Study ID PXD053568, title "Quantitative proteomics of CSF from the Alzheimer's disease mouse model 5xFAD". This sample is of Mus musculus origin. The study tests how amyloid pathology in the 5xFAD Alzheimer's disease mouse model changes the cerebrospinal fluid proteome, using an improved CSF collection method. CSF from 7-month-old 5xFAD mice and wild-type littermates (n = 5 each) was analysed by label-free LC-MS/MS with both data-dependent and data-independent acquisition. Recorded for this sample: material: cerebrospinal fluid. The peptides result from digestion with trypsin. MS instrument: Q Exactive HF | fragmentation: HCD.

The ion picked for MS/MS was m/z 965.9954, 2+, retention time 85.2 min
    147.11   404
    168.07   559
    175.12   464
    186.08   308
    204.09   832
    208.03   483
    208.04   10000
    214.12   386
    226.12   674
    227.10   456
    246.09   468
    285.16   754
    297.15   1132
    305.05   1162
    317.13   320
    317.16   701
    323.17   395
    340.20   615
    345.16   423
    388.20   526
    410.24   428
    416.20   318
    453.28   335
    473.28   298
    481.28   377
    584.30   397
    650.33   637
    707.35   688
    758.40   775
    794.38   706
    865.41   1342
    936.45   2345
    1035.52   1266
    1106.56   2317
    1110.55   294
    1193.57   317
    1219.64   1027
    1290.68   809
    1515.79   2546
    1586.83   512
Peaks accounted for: 175.12 y1 +R | 650.33 y6 | 707.35 y7 +G | 794.38 y8 +S | 865.41 y9 +A | 936.45 y10 +A | 1035.52 y11 +V | 1106.56 y12 +A | 1219.64 y13 +L | 1290.68 y14 +A | 1515.79 y16 +PQ | 758.40 y16++ | 1586.83 y17 +A | 246.09 b3 +MGG | 345.16 b4 +V | 416.20 b5 +A | 317.16 a4 | 388.20 a5 | 214.12 internal GGV | 226.12 internal PQ | 285.16 internal GGVA | 297.15 internal APQ | 410.24 internal PQAL | 481.28 internal PQALA
Putative peptide: MGGVAPQALAVAASGPGSSFR 99%
Calculated monoisotopic mass: 1929.9731 Da
Mass error: +1.6 ppm
Organism: Mus musculus
Peptide ends: one end was not made by the enzyme
Stretches of unproven order: M1-G3, P6-Q7, P16-F20